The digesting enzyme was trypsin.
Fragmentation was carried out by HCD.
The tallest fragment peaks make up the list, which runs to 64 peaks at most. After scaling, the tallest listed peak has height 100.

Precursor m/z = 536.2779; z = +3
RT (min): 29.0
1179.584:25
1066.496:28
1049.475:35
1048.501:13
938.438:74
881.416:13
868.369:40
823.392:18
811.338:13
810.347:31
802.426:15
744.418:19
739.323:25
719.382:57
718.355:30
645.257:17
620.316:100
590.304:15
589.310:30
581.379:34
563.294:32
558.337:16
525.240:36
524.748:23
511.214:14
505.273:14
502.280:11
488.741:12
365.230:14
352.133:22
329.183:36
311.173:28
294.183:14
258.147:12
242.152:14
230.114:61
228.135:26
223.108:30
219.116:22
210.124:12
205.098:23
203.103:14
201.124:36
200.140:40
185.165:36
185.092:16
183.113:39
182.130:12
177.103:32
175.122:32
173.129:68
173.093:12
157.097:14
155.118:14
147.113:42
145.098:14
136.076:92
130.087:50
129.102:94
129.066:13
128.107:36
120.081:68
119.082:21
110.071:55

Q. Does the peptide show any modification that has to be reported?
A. No, none.

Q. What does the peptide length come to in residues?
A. 14 residues long.

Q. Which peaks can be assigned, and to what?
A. y1 +K at 147.113, y2 +F at 294.183, y3^2 +A at 183.113, y4 +H at 502.280, y5 +S at 589.310, y6 +E at 718.355, y7 +Y at 881.416, y8 +G at 938.438, y9 +Q at 1066.496, y10 +I at 1179.584, b2 +VT at 201.124, b3 +Q at 329.183, y1-18 at 129.102, y1-17 at 130.087, y9-18 at 1048.501, y9-17 at 1049.475, y9-18^2 at 524.748, y9-17^2 at 525.240, b3-18 at 311.173, a2 at 173.129, int(QV-28) at 200.140, int(QV) at 228.135, int(TQ) at 230.114, int(IQ) at 242.152, Imm-H at 110.071, Imm-F at 120.081, Imm-Y at 136.076

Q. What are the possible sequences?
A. VTQVIQGYESHAFK
Posterior probability: 0.99
Next best: n/a

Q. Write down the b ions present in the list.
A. b2 and b3.

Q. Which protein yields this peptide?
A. HP domain-containing protein (LOC123072515, A0A3B6FXN1), residues 324 to 337 (shared; other genes: 2).

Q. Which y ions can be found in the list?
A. y1, y2, y3, y4, y5, y6, y7, y8, y9 and y10.